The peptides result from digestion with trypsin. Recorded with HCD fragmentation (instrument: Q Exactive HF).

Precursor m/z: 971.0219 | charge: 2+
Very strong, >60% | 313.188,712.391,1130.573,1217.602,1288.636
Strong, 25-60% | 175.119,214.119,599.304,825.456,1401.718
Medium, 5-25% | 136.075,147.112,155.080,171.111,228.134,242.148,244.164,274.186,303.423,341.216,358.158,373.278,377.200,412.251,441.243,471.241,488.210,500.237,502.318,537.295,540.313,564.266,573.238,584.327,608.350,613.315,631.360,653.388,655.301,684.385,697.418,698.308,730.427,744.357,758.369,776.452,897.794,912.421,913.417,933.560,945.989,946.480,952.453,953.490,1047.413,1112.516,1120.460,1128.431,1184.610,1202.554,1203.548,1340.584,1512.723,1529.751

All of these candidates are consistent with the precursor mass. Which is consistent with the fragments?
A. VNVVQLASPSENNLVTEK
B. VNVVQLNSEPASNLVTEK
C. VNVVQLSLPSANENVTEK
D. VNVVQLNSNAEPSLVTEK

Answer: A

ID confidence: 0.99
Peak labels:
- y(1), 147.11
- b(2), 214.12
- int. VQ, 228.13
- int. QL, 242.15
- b(3), 313.19
- int. VQL, 341.22
- y(3), 377.20
- b(4), 412.25
- int. NVVQ, 441.24
- b(5), 540.31
- b(6), 653.39
- int. PSENNL, 655.30
- y(8), 946.48
- y(10), 1130.57
- y(11), 1217.60
- y(12), 1288.64
- y(13), 1401.72
- y(14), 1529.75